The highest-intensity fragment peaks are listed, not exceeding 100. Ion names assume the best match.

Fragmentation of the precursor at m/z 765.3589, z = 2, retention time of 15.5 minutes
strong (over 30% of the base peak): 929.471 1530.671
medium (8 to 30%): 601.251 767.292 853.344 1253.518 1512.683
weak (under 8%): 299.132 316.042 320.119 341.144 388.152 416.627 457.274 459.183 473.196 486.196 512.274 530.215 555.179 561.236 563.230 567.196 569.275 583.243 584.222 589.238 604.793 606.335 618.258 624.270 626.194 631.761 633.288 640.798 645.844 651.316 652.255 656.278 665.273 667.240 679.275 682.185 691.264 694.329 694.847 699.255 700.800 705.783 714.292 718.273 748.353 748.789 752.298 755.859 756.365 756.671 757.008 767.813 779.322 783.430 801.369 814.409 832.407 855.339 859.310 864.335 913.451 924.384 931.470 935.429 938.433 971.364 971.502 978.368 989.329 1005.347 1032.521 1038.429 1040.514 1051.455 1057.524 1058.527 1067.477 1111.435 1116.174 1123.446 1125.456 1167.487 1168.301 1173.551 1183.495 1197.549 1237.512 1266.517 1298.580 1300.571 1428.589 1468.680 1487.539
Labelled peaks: y5 at 606.335 | y7 +PE at 832.407 | y8 +P at 929.471 | y9 +Q at 1057.524 | y12²⁺ +SEN at 694.329 | b5 at 473.196 | b6 +Q at 601.251 | b9 +PPE at 924.384 | b11 +MQ at 1183.495 | y4-H2O at 457.274 | y7-H2O at 814.409 | y9-NH3 at 1040.514 | b4-H2O at 341.144 | b6-H2O at 583.243 | b6-NH3 at 584.222 | b10-NH3 at 1038.429 | precursor-H2O²⁺ at 756.365 | SENQ internal at 459.183 | PEMQ internal at 486.196 | y9 13C at 1058.527
ID: AASENQPPEMQISK (0.90)
Modifications: none | Elemental formula: C63H104N18O24S | Theoretical neutral mass: 1528.7192 Da | Explained intensity: 30% | Protein match: homogentisate 1,2-dioxygenase (PDIGIT_LOCUS1062, A0A9W4XK37) | Protein positions: 413-426 | Residues the ladder does not order: S3-N5, P8-E9, M10-Q11, I12-K14

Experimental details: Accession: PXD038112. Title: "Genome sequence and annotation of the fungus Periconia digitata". The sample derives from Periconia digitata. Recorded for this sample: strain: Y3 (CNCM I-4278); material: mycelium. Enzyme: trypsin. Mass spectrometer: timsTOF Pro.